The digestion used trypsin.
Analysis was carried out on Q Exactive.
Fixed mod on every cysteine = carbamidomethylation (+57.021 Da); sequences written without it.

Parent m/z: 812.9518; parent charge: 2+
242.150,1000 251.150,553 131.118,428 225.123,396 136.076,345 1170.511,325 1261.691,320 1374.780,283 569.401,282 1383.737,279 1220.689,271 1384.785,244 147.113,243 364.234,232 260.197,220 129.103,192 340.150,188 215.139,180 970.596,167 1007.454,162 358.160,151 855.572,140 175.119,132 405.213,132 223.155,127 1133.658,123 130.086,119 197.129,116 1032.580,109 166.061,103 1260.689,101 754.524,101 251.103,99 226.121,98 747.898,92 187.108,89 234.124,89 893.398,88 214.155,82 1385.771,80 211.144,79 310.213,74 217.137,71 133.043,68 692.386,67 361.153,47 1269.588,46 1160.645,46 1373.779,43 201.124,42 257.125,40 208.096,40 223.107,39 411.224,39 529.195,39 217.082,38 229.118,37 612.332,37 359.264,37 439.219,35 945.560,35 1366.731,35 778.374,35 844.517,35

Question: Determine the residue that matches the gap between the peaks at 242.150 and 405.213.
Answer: Gap 163.063: tyrosine (Y), residue mass 163.063.

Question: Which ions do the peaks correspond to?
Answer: y1 (147.113), y2 (260.197), y3 (359.264), y5 (569.401), y7 (754.524), y8 (855.572), y9 (970.596), y10 (1133.658), y11 (1220.689), y12^2+ (692.386), b2 (242.150), b3 (405.213), y1-H2O (129.103), y1-NH3 (130.086), y12-NH3 (1366.731), y13-NH3^2+ (747.898), b2-NH3 (225.123), a2 (214.155), int PL (211.144), int DT (217.082), int YS-CO (223.107), int YS (251.103), int PLV (310.213), int YSYD (529.195), immonium Y (136.076)

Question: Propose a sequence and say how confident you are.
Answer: LQYSYDTGKPLVIK
Probability: 99%
Competing matches: none
Further peaks fit a co-eluting peptide: ELDVYNDCAAESLK (2+), giving b3 (358.160), y7 (778.374), y8 (893.398), y10 (1170.511)